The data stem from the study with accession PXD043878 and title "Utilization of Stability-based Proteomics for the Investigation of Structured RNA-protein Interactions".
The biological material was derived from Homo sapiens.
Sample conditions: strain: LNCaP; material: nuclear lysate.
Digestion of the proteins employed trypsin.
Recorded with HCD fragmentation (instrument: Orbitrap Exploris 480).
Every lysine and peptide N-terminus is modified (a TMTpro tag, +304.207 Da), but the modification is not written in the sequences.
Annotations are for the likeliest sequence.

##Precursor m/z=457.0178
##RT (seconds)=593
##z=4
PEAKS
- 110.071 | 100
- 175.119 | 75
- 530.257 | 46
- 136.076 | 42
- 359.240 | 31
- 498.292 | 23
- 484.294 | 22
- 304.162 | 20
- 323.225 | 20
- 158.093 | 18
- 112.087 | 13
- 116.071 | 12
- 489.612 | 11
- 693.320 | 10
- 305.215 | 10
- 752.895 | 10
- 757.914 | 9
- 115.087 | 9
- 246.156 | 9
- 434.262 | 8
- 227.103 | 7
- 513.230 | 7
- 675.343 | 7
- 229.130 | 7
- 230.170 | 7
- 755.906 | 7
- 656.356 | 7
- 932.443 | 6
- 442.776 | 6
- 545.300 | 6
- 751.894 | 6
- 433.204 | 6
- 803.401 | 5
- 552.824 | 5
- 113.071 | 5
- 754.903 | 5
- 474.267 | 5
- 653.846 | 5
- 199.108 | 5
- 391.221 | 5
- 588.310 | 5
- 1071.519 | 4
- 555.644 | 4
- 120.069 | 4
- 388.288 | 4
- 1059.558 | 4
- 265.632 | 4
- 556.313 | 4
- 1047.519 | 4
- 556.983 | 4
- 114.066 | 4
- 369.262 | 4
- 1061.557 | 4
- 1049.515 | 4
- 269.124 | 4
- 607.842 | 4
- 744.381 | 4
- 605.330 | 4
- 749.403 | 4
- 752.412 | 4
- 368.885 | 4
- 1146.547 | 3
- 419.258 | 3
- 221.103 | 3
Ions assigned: y1 175.12, y3 359.24, y1-NH3 158.09, R-NH3 immonium 112.09, b7+++ 489.61, intact tag 305.22, y2 246.16, y6 675.34, y2-NH3 229.13, y8 932.44, y7 803.40, y4 474.27, y5 588.31, y9-NH3 1071.52, b1++ 369.26
Interpretation: KREQSNDIAR
Estimated probability: 99%
Lower-ranked matches: none in contention
Modifications: only the fixed ones
Elemental formula: C64[13C]14H135N21[15N]4O24
Mass error: -2.3 ppm
Matched intensity: 30%
Backbone bonds with an ion: 9 of 9
From protein: Chromobox protein homolog 5 (CBX5, P45973)
Observed mass: 1824.042 Da